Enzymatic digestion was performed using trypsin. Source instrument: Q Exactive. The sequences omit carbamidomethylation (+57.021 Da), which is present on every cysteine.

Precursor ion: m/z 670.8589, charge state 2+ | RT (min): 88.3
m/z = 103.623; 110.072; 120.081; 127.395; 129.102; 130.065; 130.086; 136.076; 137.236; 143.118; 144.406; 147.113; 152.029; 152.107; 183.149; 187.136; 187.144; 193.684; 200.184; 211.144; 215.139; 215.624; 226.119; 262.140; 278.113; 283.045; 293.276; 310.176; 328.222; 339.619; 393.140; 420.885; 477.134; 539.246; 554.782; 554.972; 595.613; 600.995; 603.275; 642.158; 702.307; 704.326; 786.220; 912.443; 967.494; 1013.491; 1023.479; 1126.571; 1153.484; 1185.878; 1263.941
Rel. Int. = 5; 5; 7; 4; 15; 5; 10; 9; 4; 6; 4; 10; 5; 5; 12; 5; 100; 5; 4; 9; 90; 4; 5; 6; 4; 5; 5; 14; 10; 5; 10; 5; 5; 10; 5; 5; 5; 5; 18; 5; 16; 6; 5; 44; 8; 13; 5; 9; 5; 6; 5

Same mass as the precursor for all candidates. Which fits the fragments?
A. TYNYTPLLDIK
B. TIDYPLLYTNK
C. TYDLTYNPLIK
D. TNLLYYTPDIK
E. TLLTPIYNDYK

Option E.

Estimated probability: 99%
Identified fragments:
  147.113 y1
  310.176 y2
  539.246 y4
  702.307 y5
  912.443 y7
  1013.491 y8
  1126.571 y9
  215.139 b2
  328.222 b3
  129.102 y1-H2O
  130.086 y1-NH3
  554.782 y9-H2O++
  187.144 a2
  183.149 int. PI-CO
  211.144 int. PI
  278.113 int. YN
  393.140 int. YND
  603.275 int. PIYND
  136.076 immonium Y